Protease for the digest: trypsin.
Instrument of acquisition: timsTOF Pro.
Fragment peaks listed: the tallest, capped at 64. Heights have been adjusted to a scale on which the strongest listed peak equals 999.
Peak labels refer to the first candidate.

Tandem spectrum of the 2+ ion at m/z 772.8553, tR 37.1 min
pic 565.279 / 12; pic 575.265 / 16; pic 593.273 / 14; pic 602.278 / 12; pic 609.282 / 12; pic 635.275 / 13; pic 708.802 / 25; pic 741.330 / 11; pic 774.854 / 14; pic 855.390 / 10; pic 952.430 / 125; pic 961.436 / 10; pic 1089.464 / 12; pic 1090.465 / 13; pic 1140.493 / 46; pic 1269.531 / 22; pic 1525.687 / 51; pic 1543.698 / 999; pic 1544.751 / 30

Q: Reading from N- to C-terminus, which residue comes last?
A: R, that is, arginine.

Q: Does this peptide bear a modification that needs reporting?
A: Yes, this peptide carries carbamidomethylation on C8.

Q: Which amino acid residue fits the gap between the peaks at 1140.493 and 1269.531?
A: Subtraction gives 129.038, which matches the residue mass of glutamate (E) (129.043).

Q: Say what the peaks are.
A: 741.330 [y6] | 855.390 [y7 +N] | 952.430 [y8 +P] | 1140.493 [y10 +GM] | 1269.531 [y11 +E] | 635.275 [y11++] | 708.802 [y12++ +F] | 593.273 [b5] | 575.265 [b5-H2O] | 565.279 [a5]

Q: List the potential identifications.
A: {"KFEGMPNC[+57.0215]TSAFR": 0.99}

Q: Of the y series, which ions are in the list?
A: y6, y7, y8, y10, y11 and y12.